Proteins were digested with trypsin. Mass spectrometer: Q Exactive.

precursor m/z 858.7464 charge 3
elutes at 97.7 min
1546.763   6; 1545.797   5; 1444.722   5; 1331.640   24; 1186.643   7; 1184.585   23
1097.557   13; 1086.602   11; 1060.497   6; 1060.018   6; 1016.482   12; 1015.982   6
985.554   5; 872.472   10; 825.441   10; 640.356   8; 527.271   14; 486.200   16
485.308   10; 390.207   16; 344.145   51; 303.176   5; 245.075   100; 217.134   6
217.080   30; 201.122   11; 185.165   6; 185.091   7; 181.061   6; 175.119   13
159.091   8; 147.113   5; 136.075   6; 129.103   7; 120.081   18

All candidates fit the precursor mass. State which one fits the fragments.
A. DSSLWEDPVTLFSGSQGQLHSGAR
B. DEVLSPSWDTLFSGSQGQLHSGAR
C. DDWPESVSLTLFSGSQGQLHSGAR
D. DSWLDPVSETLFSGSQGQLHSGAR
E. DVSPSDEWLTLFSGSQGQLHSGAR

Final answer: B, DEVLSPSWDTLFSGSQGQLHSGAR.

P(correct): 0.99
Annotation:
* 120.081 = immonium F
* 159.091 = immonium W
* 175.119 = y1
* 185.091 = internal SP
* 201.122 = internal LS
* 217.080 = a2
* 245.075 = b2
* 303.176 = y3
* 344.145 = b3
* 390.207 = y4
* 486.200 = internal PSWD
* 527.271 = y5
* 640.356 = y6
* 825.441 = y8
* 1015.982 = y19^2
* 1016.482 = y19^2 13C
* 1097.557 = y11
* 1184.585 = y12
* 1331.640 = y13
* 1444.722 = y14
* 1545.797 = y15